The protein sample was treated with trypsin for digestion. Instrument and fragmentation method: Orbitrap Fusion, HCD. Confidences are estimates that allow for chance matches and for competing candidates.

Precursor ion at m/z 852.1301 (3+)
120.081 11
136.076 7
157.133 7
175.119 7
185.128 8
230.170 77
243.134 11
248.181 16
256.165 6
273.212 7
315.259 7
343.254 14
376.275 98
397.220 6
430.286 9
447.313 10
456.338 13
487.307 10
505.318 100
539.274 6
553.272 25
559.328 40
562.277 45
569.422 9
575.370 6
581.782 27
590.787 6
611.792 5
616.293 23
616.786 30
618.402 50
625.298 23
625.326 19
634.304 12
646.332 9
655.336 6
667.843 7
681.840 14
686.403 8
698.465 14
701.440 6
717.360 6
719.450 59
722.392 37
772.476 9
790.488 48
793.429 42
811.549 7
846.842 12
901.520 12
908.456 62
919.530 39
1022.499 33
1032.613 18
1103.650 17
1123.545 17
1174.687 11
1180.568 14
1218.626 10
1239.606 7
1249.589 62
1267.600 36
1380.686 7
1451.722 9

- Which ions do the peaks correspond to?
  * 136.08 = imm(Y)
* 157.13 = internal IA-CO
* 185.13 = internal IA
* 230.17 = whole tag
* 243.13 = internal LE
* 256.17 = internal IAA
* 376.28 = y1
* 430.29 = b2
* 487.31 = y2-H2O
* 505.32 = y2
* 559.33 = b3
* 618.40 = y3
* 701.44 = y4-H2O
* 719.45 = y4
* 722.39 = b4
* 772.48 = y5-H2O
* 790.49 = y5
* 793.43 = b5
* 901.52 = y6-H2O
* 908.46 = b6
* 919.53 = y6
* 1022.50 = b7
* 1032.61 = y7
* 1103.65 = y8
* 1123.55 = b8
* 1174.69 = y9
* 1180.57 = b9
* 1239.61 = a10
* 1249.59 = b10-H2O
* 1267.60 = b10
* 1380.69 = b11
* 1451.72 = b12

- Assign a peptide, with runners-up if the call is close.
  (tmt)-SLEYADNTGSIAALEATLEK(tmt) 98%